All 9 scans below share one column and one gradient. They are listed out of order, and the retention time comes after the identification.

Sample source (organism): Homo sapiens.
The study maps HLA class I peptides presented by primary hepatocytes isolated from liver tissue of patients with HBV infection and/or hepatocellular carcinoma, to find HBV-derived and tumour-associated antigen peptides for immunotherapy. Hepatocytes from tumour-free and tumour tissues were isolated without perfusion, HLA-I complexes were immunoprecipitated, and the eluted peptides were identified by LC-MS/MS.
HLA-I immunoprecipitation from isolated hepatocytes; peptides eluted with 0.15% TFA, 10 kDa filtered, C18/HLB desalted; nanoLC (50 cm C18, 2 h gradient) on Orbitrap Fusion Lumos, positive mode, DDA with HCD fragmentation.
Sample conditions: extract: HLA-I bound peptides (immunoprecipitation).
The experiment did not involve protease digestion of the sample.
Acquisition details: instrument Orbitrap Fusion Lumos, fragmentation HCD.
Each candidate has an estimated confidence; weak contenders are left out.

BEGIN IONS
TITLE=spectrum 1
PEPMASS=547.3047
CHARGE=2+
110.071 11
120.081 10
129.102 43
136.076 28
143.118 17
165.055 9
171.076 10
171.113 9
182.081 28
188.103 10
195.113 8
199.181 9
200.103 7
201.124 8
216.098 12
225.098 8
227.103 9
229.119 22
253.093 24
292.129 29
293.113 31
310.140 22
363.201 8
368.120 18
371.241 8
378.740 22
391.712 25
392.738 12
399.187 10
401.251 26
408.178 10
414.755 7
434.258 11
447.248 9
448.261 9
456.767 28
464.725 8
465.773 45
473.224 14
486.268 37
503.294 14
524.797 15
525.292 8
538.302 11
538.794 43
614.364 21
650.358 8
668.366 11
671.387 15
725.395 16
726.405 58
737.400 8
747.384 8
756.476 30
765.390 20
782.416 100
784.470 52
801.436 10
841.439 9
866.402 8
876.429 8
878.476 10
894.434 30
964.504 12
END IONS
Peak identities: {"182.081": "y1", "310.140": "y2", "371.241": "b3", "486.268": "b4", "614.364": "b5", "671.387": "b6", "784.470": "b7", "392.738": "b7(2+)", "456.767": "b8(2+)", "292.129": "y2-H2O", "293.113": "y2-NH3", "756.476": "a7", "538.302": "prec-H2O(2+)", "538.794": "prec-NH3(2+)", "136.076": "immonium Y"}
Peptide call: RITDKGLQY
Conf.: 0.99
Other contenders: none close
Retention time: 39.0 min

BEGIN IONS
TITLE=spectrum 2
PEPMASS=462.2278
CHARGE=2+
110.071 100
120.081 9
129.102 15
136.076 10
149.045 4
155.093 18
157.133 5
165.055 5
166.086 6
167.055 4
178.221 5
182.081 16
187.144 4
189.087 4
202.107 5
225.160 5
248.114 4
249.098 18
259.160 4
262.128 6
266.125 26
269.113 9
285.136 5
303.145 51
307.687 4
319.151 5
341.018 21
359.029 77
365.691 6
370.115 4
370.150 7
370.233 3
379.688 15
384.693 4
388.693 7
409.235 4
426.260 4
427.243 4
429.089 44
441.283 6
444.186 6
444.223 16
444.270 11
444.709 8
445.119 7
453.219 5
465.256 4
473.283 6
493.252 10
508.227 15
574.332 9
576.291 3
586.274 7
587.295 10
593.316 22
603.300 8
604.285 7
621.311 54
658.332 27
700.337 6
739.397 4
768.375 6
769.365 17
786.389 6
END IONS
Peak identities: {"166.086": "y1", "303.145": "y2", "587.295": "y6", "658.332": "y7", "786.389": "y8", "266.125": "b2", "508.227": "b6", "621.311": "b7", "379.688": "b8(2+)", "285.136": "y2-H2O", "769.365": "y8-NH3", "248.114": "b2-H2O", "249.098": "b2-NH3", "319.151": "b3-H2O", "603.300": "b7-H2O", "604.285": "b7-NH3", "593.316": "a7", "453.219": "prec-H2O(2+)", "110.071": "immonium H", "120.081": "immonium F"}
Peptide call: HQAGGGIHF
Conf.: 0.99
Other contenders: none close
Retention time: 40.2 min

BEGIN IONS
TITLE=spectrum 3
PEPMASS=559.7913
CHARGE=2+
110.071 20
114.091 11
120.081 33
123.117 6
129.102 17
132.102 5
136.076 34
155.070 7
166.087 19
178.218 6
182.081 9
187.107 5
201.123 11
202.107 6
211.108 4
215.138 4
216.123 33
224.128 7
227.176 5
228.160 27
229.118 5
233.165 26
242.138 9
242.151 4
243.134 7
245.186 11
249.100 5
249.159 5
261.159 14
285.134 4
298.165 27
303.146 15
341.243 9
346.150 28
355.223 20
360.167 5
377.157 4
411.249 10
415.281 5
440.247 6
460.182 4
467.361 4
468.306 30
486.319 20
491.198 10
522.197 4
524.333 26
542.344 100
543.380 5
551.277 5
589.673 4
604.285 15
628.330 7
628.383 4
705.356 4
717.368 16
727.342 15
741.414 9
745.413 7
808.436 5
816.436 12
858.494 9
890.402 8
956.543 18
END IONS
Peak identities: {"166.087": "y1", "303.146": "y2", "628.383": "y5", "440.247": "y7(2+)", "377.157": "b3", "491.198": "b4", "604.285": "b5", "717.368": "b6", "816.436": "b7", "285.134": "y2-H2O", "551.277": "prec-NH3(2+)", "110.071": "immonium H", "120.081": "immonium F"}
Peptide call: (pyro)-QQHNLIVHF
Conf.: 0.99
Other contenders: none close
Retention time: 67.8 min

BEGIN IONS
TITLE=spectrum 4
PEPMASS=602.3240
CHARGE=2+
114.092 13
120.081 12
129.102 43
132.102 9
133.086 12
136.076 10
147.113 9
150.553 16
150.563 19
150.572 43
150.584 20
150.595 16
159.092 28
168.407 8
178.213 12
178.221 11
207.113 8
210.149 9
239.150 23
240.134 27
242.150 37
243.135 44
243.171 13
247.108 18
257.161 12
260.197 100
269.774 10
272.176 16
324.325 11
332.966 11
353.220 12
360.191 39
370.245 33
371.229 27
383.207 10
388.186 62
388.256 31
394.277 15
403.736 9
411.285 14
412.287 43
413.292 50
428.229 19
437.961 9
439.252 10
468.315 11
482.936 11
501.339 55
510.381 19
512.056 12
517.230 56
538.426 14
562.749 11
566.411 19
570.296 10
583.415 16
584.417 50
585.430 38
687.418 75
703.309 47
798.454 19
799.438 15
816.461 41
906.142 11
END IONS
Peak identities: {"132.102": "y1", "260.197": "y2", "388.256": "y3", "501.339": "y4", "687.418": "y5", "816.461": "y6", "388.186": "b3", "517.230": "b4", "703.309": "b5", "114.092": "y1-H2O", "243.171": "y2-NH3", "370.245": "y3-H2O", "371.229": "y3-NH3", "798.454": "y6-H2O", "799.438": "y6-NH3", "247.108": "a2", "360.191": "a3", "242.150": "internal LQ", "243.135": "internal IE", "257.161": "internal QK", "428.229": "internal WLQ", "136.076": "immonium Y", "159.092": "immonium W"}
Peptide call: (pyro)-QYIEWLQKL
Conf.: 0.99
Other contenders: none close
Retention time: 103.6 min

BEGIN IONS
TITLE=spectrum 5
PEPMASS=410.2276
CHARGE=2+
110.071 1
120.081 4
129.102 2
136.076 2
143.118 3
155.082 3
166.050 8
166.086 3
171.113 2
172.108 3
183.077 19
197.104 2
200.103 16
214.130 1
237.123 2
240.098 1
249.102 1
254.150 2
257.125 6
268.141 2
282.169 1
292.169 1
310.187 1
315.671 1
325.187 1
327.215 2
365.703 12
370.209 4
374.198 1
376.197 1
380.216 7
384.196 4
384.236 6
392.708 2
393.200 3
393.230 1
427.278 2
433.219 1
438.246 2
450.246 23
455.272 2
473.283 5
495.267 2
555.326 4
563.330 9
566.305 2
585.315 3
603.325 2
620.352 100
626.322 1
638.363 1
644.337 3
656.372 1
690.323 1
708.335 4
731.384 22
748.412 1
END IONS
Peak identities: {"166.086": "y1", "237.123": "y2", "450.246": "y4", "563.330": "y5", "282.169": "y5(2+)", "620.352": "y6", "748.412": "y7", "200.103": "b2", "257.125": "b3", "370.209": "b4", "292.169": "b6(2+)", "376.197": "y3-NH3", "433.219": "y4-NH3", "603.325": "y6-NH3", "731.384": "y7-NH3", "183.077": "b2-NH3", "240.098": "b3-NH3", "566.305": "b6-NH3", "172.108": "a2", "143.118": "internal GI-CO", "171.113": "internal GI", "214.130": "internal GR", "327.215": "internal IGR", "384.236": "internal GIGR", "120.081": "immonium F"}
Peptide call: AQGIGRAF
Conf.: 0.99
Other contenders: none close
Retention time: 44.6 min

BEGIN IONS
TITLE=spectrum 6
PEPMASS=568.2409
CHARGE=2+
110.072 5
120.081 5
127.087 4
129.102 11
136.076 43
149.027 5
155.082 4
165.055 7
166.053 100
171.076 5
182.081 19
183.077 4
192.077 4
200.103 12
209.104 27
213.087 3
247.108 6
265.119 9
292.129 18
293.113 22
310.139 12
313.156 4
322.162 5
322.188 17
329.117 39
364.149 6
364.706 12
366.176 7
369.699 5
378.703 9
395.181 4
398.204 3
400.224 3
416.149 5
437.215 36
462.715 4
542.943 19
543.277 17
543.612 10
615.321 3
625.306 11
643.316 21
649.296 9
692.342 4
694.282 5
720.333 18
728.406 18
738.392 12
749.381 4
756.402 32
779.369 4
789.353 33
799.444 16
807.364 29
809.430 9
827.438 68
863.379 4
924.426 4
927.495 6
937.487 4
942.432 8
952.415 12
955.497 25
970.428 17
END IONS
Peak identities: {"166.053": "y1", "329.117": "y2", "416.149": "y3", "209.104": "b2", "322.188": "b3", "437.215": "b4", "649.296": "b6", "720.333": "b7", "807.364": "b8", "970.428": "b9", "265.119": "y2-CH4SO", "863.379": "y8-CH4SO", "789.353": "b8-H2O", "395.181": "b8-H2O(2+)", "952.415": "b9-H2O", "692.342": "a7", "779.369": "a8", "942.432": "a9", "213.087": "internal DP", "366.176": "internal HID", "110.072": "immonium H", "136.076": "immonium Y"}
Peptide call: AHIDPDASYM(ox)
Conf.: 0.99
Other contenders: none close
Likely co-fragmented peptide: ETRQQLAQY [z=2] - y1 182.081, y2 310.139, b5 643.316, b6 756.402, b7 827.438, b8 955.497
Retention time: 37.0 min

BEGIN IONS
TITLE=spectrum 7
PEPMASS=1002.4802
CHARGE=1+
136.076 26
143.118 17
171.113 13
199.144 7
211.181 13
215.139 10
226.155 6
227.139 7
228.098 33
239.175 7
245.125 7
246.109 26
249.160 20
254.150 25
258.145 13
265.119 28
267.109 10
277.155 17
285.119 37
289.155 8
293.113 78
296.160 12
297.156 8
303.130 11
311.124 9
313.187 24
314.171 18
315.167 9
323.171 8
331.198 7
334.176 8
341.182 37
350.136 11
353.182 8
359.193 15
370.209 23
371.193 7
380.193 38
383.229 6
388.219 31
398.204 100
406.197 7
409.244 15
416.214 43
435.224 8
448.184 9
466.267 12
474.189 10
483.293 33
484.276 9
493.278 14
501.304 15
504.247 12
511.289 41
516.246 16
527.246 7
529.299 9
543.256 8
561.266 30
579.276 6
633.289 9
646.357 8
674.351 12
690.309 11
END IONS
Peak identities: {"311.124": "y2", "474.189": "y3", "171.113": "b2", "258.145": "b3", "315.167": "b4", "416.214": "b5", "529.299": "b6", "293.113": "y2-H2O", "297.156": "b4-H2O", "398.204": "b5-H2O", "511.289": "b6-H2O", "674.351": "b7-H2O", "143.118": "a2", "388.219": "a5", "501.304": "a6", "228.098": "internal SGT-H2O", "246.109": "internal SGT", "359.193": "internal ISGT", "406.197": "internal IYE", "435.224": "internal GTIY", "136.076": "immonium Y"}
Peptide call: GISGTIYEY
Conf.: 0.98
Other contenders: none close
Retention time: 64.2 min

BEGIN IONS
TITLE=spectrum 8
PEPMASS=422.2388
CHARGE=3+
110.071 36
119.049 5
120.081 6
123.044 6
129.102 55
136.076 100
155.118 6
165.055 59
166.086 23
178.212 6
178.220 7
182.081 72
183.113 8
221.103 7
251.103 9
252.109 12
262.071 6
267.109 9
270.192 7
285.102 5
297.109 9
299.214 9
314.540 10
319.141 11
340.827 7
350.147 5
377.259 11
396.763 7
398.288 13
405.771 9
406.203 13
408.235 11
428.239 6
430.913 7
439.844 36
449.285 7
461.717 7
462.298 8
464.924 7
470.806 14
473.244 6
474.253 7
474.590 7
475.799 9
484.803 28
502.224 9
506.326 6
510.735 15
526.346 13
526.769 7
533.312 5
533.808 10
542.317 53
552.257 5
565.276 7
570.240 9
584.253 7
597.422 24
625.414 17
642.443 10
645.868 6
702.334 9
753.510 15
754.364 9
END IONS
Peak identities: {"182.081": "y1", "297.109": "y2", "270.192": "b2", "398.288": "b3", "526.346": "b4", "625.414": "b5", "753.510": "b6", "377.259": "b6(2+)", "405.771": "b7(2+)", "449.285": "b8(2+)", "484.803": "b9(2+)", "542.317": "b10(2+)", "396.763": "b7-H2O(2+)", "475.799": "b9-H2O(2+)", "533.312": "b10-H2O(2+)", "533.808": "b10-NH3(2+)", "597.422": "a5", "136.076": "immonium Y"}
Peptide call: RLKQVKGSADY
Conf.: 0.99
Other contenders: none close
Retention time: 22.5 min

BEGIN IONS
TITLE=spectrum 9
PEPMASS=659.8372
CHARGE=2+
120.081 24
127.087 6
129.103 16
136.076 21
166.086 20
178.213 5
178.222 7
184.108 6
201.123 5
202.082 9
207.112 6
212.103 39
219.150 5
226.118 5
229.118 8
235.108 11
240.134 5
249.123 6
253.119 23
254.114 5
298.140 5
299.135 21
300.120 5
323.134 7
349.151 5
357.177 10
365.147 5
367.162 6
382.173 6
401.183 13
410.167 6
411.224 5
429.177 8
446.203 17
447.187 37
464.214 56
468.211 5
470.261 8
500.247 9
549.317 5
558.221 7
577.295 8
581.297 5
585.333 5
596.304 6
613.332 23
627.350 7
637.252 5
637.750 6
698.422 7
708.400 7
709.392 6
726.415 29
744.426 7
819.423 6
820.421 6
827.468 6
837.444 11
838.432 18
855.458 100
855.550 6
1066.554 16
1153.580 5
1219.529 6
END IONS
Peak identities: {"166.086": "y1", "253.119": "y2", "367.162": "y3", "464.214": "y4", "819.423": "y7", "500.247": "b4", "613.332": "b5", "726.415": "b6", "855.458": "b7", "1066.554": "b9", "1153.580": "b10", "577.295": "b10(2+)", "235.108": "y2-H2O", "349.151": "y3-H2O", "446.203": "y4-H2O", "447.187": "y4-NH3", "240.134": "b2-NH3", "596.304": "b5-NH3", "708.400": "b6-H2O", "709.392": "b6-NH3", "837.444": "b7-H2O", "838.432": "b7-NH3", "585.333": "a5", "698.422": "a6", "827.468": "a7", "184.108": "internal PN-CO", "202.082": "internal NS", "212.103": "internal PN", "299.135": "internal PNS", "357.177": "internal NEL", "470.261": "internal NELL", "120.081": "immonium F"}
Peptide call: KQNELLEPNSF
Conf.: 0.99
Other contenders: none close
Retention time: 60.7 min